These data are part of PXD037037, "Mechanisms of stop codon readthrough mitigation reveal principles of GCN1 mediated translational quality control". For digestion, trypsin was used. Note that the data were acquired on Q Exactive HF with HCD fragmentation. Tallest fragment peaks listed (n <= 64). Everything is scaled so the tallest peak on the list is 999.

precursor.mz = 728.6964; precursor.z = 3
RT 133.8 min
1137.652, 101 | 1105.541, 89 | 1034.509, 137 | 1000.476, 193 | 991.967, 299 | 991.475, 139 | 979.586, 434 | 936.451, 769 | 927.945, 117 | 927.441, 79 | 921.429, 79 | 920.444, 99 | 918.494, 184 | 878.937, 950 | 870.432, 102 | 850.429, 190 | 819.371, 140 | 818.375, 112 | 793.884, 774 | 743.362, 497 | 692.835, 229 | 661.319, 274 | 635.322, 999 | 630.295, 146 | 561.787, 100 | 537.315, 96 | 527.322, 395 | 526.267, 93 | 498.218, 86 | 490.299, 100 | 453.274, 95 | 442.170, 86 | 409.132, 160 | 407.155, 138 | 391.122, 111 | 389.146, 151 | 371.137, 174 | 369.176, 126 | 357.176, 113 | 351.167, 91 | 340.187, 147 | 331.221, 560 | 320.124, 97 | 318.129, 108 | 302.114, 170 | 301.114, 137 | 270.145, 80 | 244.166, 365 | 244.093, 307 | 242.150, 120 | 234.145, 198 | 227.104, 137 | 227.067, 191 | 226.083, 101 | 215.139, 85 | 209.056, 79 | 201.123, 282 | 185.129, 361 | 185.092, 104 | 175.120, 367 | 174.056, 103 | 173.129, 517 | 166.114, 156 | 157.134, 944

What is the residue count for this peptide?
The peptide is 20 residues long.

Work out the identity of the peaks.
157.134  a(2)
166.114  y(2)++
173.129  int IS-CO
175.120  y(1)
185.129  b(2)
201.123  int IS
215.139  int LT
242.150  int LQ
244.093  int QD
301.114  int QDG
318.129  int TTD
331.221  y(2)
357.176  int LQD
526.267  y(9)++
561.787  y(10)++
630.295  y(5)-NH3
635.322  y(11)++
692.835  y(12)++
743.362  y(13)++
793.884  y(14)++
850.429  y(15)++
878.937  y(16)++
927.441  y(17)-H2O++
927.945  y(17)-NH3++
936.451  y(17)++
991.475  y(18)-H2O++
991.967  y(18)-NH3++
1000.476  y(18)++
1034.509  y(9)-NH3
1105.541  y(10)-NH3

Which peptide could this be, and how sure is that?
ALQDGLTTDFASGFISNDRR
ID confidence: very high

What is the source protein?
Secreted protein (CELE_ZC373.2, Q23258, Caenorhabditis elegans), residues 61 to 80.

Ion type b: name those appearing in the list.
b2.

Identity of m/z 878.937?
m/z 878.937 is labelled y(16)++, which refers to the last 16 residues (GLTTDFASGFISNDRR), charge 2+.

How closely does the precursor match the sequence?
Since the calculated m/z is 728.6942, the error works out to +3.0 ppm.